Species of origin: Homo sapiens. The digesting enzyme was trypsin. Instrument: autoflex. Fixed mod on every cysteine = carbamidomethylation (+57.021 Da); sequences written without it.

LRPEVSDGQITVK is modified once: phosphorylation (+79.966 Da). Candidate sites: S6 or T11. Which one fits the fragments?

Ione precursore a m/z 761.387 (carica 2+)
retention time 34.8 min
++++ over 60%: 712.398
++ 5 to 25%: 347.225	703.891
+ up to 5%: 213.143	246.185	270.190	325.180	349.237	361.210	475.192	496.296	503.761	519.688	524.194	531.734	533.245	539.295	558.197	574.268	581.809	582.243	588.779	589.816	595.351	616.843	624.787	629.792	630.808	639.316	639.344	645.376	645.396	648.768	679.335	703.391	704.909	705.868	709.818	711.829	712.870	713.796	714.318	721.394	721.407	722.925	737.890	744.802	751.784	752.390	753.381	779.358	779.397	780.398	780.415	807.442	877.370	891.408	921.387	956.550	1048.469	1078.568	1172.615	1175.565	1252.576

It sits on S6: LRPEVS[+79.9663]DGQITVK. Agreement with y3 at 347.225, y6 at 645.396 and b7 at 877.370 is found for S6 but not for T11.

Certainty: 0.99
Fragment annotation:
parent-H3PO4^2 712.40
y3 347.23
b11-H2O^2 629.79
b11-H3PO4^2 589.82
y6 645.40
y11 1252.58
b7 877.37
b12-H3PO4^2 639.34
b5 595.35
b10 1175.57
parent-H2O^2 752.39
b3-H2O 349.24
b10-H3PO4^2 539.30
b2 270.19
y2 246.19
b12-H2O^2 679.34
b9^2 531.73
b4 496.30
b7-H3PO4 779.40